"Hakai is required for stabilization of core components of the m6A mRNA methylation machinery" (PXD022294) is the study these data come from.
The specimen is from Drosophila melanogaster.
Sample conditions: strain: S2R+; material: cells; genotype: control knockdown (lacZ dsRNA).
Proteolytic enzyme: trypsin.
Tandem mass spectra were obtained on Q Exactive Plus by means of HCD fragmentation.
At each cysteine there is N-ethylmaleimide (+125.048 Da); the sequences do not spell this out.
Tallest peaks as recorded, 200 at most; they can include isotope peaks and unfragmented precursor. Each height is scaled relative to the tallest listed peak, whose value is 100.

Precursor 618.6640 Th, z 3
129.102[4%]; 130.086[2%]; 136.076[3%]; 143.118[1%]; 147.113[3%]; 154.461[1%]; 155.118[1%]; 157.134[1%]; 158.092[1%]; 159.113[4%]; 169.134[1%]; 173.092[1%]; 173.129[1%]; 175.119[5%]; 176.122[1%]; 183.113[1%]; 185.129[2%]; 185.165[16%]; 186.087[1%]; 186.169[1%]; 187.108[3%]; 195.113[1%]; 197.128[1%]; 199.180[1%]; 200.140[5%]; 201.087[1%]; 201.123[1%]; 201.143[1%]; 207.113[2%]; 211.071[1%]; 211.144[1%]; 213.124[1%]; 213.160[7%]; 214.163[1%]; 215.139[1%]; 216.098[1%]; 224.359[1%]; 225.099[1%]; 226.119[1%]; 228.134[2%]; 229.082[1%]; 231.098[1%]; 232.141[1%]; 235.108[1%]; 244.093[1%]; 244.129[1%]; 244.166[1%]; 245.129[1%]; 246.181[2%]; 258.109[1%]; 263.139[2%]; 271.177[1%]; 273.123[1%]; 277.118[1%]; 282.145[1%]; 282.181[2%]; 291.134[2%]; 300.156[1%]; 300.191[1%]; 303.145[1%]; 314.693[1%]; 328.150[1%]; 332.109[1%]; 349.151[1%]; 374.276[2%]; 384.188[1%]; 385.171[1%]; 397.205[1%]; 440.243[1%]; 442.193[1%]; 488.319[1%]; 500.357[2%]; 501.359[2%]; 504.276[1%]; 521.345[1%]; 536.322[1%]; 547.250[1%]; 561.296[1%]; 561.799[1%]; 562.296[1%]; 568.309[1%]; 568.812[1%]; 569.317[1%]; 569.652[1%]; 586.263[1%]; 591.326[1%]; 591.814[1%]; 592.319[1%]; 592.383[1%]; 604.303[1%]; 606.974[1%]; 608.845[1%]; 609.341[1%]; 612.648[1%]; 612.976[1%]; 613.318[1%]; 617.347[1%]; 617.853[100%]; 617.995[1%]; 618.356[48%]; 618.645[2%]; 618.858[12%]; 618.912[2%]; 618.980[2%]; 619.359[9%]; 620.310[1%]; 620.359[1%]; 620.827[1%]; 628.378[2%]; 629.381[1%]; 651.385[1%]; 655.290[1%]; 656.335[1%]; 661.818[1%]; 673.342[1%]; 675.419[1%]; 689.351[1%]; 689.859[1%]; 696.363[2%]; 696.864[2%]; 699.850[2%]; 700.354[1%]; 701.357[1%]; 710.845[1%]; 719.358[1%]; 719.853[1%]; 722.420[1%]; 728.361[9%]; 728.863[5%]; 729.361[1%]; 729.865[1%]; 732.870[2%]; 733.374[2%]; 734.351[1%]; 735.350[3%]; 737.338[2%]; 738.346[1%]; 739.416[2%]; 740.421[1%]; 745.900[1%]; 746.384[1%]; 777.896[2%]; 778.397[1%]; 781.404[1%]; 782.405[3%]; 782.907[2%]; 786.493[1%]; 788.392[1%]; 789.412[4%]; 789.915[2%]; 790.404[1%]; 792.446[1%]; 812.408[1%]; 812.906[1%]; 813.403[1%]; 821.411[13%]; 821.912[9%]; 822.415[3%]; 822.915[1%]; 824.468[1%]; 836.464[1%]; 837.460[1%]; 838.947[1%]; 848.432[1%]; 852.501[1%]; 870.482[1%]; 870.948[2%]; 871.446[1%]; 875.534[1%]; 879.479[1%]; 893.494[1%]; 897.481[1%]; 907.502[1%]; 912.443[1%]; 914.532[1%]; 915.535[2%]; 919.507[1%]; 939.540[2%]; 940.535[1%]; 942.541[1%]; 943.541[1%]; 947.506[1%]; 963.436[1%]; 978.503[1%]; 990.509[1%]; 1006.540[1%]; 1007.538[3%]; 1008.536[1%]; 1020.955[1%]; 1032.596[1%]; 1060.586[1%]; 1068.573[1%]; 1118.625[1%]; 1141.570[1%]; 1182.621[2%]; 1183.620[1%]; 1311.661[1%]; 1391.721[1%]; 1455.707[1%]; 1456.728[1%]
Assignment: IVSVGSENESIM(ox)AFKVK
Match probability: 0.90
Monoisotopic mass: 1852.9605 Da | Precursor mass error: +5.2 ppm | Bond coverage: 16 of 16 | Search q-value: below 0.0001 | Protein: Tripeptidyl-peptidase 2 (TppII, Q9V6K1) | Location: 823-839 | Precursor neutral mass: 1852.970 Da | Order not fixed by the main ion series: none
Interpreted peaks: 129.102 -> y1-H2O; 130.086 -> y1-NH3; 147.113 -> y1; 159.113 -> int. VS-CO; 173.129 -> int. SI-CO; 183.113 -> int. SI-H2O; 185.165 -> a2; 186.169 -> a2 isotope; 187.108 -> int. VS; 201.123 -> int. SI; 213.160 -> b2; 214.163 -> b2 isotope; 216.098 -> int. EN-CO; 226.119 -> int. SVG-H2O; 244.093 -> int. EN; 244.129 -> int. SVG; 246.181 -> y2; 282.181 -> b3-H2O; 300.191 -> b3; 374.276 -> y3; 521.345 -> y4; 591.814 -> y10 2+; 592.319 -> y10 2+ isotope; 592.383 -> y5; 656.335 -> y11 2+; 675.419 -> y6-CH4SO; 696.363 -> y13-CH4SO 2+; 696.864 -> y13-CH4SO 2+ isotope; 699.850 -> y12 2+; 700.354 -> y12 2+ isotope; 719.358 -> y13-H2O 2+; 719.853 -> y13-H2O 2+ isotope; 728.361 -> y13 2+; 728.863 -> y13 2+ isotope; 729.361 -> y13 2+ 2nd isotope; 729.865 -> y13 2+ 3rd isotope; 739.416 -> y6; 740.421 -> y6 isotope; 745.900 -> y14-CH4SO 2+; 777.896 -> y14 2+; 778.397 -> y14 2+ isotope; 789.412 -> y15-CH4SO 2+; 789.915 -> y15-CH4SO 2+ isotope; 812.408 -> y15-H2O 2+; 812.906 -> y15-H2O 2+ isotope; 813.403 -> y15-H2O 2+ 2nd isotope; 821.411 -> y15 2+; 821.912 -> y15 2+ isotope; 822.415 -> y15 2+ 2nd isotope; 822.915 -> y15 2+ 3rd isotope; 838.947 -> y16-CH4SO 2+; 852.501 -> y7; 870.948 -> y16 2+; 871.446 -> y16 2+ isotope; 875.534 -> y8-CH4SO; 939.540 -> y8; 1068.573 -> y9; 1118.625 -> y10-CH4SO; 1182.621 -> y10; 1183.620 -> y10 isotope; 1311.661 -> y11; 1391.721 -> y13-CH4SO; 1455.707 -> y13